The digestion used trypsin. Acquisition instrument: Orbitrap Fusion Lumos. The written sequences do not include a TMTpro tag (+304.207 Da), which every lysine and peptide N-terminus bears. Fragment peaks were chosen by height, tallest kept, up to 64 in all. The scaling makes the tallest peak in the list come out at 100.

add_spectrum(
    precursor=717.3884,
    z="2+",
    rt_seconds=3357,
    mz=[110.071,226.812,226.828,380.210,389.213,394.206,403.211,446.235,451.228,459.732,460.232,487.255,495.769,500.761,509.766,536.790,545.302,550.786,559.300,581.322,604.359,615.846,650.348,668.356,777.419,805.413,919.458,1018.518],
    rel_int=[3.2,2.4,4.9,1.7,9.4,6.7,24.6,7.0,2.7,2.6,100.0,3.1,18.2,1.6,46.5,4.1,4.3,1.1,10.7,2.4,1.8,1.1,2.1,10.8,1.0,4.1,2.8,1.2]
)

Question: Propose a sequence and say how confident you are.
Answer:
- EFSHNVVLAN, secure, 99%

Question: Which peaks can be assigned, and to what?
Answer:
500.761: y9^2+
581.322: b2
668.356: b3
805.413: b4
919.458: b5
460.232: b5^2+
1018.518: b6
509.766: b6^2+
559.300: b7^2+
615.846: b8^2+
650.348: b3-H2O
451.228: b5-H2O^2+
550.786: b7-NH3^2+
777.419: a4
110.071: immonium H

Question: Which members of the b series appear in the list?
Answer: b2, b3, b4, b5, b6, b7 and b8.

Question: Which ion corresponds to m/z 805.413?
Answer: What appears at m/z 805.413 is b4, namely the first 4 residues (EFSH), charge 1+.

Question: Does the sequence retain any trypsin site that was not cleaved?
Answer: Missed sites: 0.

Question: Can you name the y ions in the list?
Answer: y9.